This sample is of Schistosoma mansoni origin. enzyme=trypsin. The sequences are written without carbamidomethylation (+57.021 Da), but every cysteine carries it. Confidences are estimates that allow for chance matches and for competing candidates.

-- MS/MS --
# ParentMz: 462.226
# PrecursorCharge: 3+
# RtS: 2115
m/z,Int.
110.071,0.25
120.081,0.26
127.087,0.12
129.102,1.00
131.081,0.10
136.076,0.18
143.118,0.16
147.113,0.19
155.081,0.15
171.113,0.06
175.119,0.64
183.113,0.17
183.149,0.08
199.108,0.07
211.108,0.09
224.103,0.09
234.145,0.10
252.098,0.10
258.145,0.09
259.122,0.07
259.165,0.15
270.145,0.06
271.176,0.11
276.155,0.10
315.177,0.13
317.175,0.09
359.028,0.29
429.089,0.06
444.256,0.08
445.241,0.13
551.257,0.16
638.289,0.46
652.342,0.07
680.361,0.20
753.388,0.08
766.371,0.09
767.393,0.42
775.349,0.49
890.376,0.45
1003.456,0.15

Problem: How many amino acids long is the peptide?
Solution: Peptide length = 12 residues.

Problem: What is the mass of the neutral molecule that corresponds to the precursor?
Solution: 1383.656 Da, calculated as (m/z − 1.00728) × 3.

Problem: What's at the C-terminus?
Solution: Arginine [R].

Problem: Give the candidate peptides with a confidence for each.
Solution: LNGPLDHSNFDR, probability 0.99

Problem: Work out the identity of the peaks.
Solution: y1 = 175.12; y4 = 551.26; y5 = 638.29; y6 = 775.35; y7 = 890.38; y8 = 1003.46; b2-NH3 = 211.11; immonium H = 110.07; immonium F = 120.08

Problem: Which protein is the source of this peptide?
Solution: cGMP-dependent protein kinase 1 (cGK1, E7BBH9), residues 1004 to 1015; it is shared, with other genes numbering 1.